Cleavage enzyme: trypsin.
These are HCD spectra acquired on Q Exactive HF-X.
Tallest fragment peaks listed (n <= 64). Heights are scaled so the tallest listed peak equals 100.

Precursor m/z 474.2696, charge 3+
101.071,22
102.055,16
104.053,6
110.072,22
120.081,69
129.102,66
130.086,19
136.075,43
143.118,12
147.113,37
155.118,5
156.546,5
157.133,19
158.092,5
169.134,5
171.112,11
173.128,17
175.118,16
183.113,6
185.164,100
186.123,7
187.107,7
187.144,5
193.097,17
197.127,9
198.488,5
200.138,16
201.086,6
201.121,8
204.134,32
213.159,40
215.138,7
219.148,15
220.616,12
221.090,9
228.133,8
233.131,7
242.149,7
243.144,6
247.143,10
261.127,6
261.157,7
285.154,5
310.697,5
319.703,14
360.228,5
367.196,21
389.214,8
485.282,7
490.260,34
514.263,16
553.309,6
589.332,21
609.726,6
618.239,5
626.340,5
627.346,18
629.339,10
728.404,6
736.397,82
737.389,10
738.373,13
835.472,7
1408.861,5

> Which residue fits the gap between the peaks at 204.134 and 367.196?
The interval measures 163.062 and matches tyrosine (Y), residue mass 163.063.

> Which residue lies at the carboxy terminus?
Lysine, i.e. K.

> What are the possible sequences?
KHLSSLQLFYGK
Match confidence: 99%
Other contenders: none in contention

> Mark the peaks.
101.071 immonium Q, 110.072 immonium H, 120.081 immonium F, 129.102 y1-18, 130.086 y1-17, 136.075 immonium Y, 147.113 y1, 186.123 y2-18, 187.107 y2-17, 204.134 y2, 367.196 y3, 389.214 b7-17(2+), 514.263 y4, 553.309 b5, 627.346 y5, 629.339 b11-17(2+), 738.373 y6-17